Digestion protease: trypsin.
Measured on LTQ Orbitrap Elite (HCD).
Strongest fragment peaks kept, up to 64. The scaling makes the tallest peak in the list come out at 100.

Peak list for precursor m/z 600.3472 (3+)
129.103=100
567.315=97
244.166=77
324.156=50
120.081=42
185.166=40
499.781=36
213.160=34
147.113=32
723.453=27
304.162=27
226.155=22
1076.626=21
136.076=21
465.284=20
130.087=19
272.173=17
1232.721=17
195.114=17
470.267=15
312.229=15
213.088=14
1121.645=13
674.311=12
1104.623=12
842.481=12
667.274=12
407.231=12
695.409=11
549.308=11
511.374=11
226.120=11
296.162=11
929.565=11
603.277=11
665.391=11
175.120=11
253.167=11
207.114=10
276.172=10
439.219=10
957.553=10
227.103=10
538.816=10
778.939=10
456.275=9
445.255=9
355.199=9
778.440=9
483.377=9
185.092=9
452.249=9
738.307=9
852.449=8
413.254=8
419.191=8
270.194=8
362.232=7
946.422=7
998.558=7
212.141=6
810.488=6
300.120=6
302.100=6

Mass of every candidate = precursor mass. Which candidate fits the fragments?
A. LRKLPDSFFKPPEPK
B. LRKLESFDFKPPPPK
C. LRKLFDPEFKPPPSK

LRKLPDSFFKPPEPK, candidate A. b and y ions matched to peaks: 16 for A, 6 for B and 3 for C.

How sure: 0.99
Assignments:
120.08 immonium F
129.10 y1-H2O
130.09 y1-NH3
147.11 y1
226.16 y2-H2O
244.17 y2
253.17 b2-NH3
270.19 b2
300.12 int PDS
324.16 int PPE
355.20 y3-H2O
362.23 b6^2
452.25 y4-H2O
470.27 y4
483.38 a4
511.37 b4
549.31 y5-H2O
567.32 y5
665.39 b11^2
695.41 y6
723.45 b6
778.44 b13^2
778.94 b13^2 13C
810.49 b7
842.48 y7
929.57 a8
957.55 b8
1076.63 a9
1104.62 b9
1232.72 b10